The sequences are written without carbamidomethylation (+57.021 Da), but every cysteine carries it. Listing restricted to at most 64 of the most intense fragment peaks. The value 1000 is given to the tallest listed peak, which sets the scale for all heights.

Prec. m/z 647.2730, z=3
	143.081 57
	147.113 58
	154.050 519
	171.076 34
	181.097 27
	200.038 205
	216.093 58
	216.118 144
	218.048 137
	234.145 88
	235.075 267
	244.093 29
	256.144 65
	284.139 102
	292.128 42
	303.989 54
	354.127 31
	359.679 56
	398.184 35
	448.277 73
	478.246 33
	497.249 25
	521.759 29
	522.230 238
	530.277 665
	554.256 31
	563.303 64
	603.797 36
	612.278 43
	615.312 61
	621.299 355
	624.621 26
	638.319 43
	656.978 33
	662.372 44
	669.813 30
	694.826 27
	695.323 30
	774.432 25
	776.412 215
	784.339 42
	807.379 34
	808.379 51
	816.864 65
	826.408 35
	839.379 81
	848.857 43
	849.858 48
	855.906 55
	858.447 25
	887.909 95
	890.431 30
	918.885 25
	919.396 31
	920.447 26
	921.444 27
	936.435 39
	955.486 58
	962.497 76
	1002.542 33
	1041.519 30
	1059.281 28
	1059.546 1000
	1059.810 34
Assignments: 554.256 is y8++, 603.797 is y9++, 784.339 is y12++, 848.857 is y13++, 244.093 is b2, 816.864 is y13-CH4SO++
Suggested sequence: NEEDDMVEM[Oxidation]EEERLR (highly likely)
Mods: oxidation on M9
Theoretical neutral mass: 1938.7935 Da
Intensity explained: 4%
Bond coverage: 4 of 14
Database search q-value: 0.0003
Source protein: Nucleobindin 2 (NUCB2, F6Q8A8)
Organism: Bos taurus

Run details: The sample was sourced from Bos taurus. Experimental condition: material: hypothalamic arcuate nucleus. Digestion of the proteins employed trypsin. The peptide ions were fragmented by HCD; the mass spectrometer was Q Exactive HF.